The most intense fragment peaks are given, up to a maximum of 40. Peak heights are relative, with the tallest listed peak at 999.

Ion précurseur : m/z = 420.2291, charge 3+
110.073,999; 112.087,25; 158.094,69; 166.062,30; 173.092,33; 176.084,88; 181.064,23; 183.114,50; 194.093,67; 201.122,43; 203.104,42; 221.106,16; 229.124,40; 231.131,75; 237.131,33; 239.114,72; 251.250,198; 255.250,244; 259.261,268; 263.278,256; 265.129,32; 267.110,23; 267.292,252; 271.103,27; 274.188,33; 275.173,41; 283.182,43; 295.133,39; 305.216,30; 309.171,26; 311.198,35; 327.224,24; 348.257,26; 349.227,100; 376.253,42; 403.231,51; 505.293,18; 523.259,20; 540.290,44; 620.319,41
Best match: [+304.2071]-AEDVHEVR (99%)
Chemical formula: C47[13C]7H88N14[15N]2O18; Monoisotopic mass: 1257.6638 Da; Precursor mass error: +1.3 ppm; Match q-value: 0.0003; Precursor neutral mass: 1257.665 Da; Residues the ladder does not order: V7-R8
Assignments:
110.073: H immonium
158.094: y1-17
403.231: y3
540.290: y4
376.253: b1
620.319: b3
274.188: y2
305.216: whole tag
348.257: a1
112.087: R-17 immonium
523.259: y4-17
505.293: b2

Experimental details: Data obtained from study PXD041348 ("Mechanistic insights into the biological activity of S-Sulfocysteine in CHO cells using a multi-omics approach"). Organism(s): Cricetulus griseus. Digestion of the proteins employed trypsin. The experiment used timsTOF Pro as its mass spectrometer.